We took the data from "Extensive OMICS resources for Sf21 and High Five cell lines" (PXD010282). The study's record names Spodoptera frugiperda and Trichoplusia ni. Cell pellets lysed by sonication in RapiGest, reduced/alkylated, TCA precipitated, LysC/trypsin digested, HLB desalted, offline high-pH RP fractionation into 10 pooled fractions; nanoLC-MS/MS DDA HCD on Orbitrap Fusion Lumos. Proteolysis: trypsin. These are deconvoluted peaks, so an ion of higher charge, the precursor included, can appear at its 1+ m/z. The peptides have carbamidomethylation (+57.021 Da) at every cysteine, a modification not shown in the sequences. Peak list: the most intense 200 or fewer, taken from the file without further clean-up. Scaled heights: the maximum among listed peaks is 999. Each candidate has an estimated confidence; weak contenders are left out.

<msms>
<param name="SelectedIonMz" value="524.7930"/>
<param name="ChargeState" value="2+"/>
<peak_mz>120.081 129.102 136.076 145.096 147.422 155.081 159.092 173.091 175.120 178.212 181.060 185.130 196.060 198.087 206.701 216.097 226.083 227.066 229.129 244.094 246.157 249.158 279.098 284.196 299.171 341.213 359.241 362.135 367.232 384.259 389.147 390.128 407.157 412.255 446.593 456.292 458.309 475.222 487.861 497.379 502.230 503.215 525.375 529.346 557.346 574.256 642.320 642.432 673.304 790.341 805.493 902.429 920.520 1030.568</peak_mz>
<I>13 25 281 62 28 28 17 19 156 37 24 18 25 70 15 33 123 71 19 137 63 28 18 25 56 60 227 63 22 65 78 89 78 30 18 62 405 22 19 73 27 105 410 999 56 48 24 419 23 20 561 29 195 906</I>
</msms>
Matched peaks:
175.12  y1
246.16  y2
359.24  y3
458.31  y4
529.35  y5
642.43  y6
805.49  y7
920.52  y8
244.09  b2
407.16  b3
229.13  y2-NH3
226.08  b2-H2O
227.07  b2-NH3
389.15  b3-H2O
390.13  b3-NH3
502.23  b4-H2O
503.22  b4-NH3
574.26  b5-NH3
216.10  a2
185.13  LA internal
279.10  DY internal
284.20  LAV internal
136.08  immonium Y
Possible peptides:
- QDYLAVLAR - 0.99
Modifications: none; Molecular formula: C47H77N13O14; Cleavages seen: 8 of 8; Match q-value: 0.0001; Source protein: protein disulfide-isomerase (LOC113496778, A0A7E5VUT9); Position in protein: 302-310; Protein's organism: Trichoplusia ni; Measured neutral mass: 1047.571 Da; Order taken from the database: none